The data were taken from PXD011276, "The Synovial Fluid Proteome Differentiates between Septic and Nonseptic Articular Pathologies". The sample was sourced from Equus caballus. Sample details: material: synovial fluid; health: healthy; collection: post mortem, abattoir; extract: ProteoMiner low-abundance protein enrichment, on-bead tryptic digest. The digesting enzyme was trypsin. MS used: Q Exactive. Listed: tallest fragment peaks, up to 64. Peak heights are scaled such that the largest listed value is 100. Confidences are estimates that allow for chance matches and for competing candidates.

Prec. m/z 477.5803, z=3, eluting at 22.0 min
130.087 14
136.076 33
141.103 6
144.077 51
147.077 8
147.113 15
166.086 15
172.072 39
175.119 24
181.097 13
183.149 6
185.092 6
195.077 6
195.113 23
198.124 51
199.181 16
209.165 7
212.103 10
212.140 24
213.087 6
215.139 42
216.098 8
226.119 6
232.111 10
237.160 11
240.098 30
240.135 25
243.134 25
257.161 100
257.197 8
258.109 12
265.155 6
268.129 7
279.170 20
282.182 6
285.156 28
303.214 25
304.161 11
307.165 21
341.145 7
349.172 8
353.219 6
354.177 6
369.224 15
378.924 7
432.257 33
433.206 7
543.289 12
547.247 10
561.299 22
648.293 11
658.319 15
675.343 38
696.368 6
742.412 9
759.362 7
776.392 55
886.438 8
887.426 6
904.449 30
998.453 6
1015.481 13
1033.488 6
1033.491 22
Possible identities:
* [+57.0215]-NLIEQTNEERK [90%]
Mods: carbamidomethylation on the N-terminus | Molecular formula: C58H99N19O23 | Intensity explained: 58% | Bonds covered: 10 of 10 | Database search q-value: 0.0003 | Organism: Equus caballus | Order not fixed by the main ion series: none
Labelled peaks:
mz,ion
147.113,y1
303.214,y2
432.257,y3
561.299,y4
675.343,y5
776.392,y6
904.449,y7
1033.491,y8
172.072,b1
285.156,b2
130.087,y1-NH3
543.289,y4-H2O
658.319,y5-NH3
759.362,y6-NH3
886.438,y7-H2O
887.426,y7-NH3
1015.481,y8-H2O
268.129,b2-NH3
144.077,a1
257.161,a2
215.139,internal IE-CO
216.098,internal TN
240.098,internal EQ-H2O
243.134,internal IE
258.109,internal EQ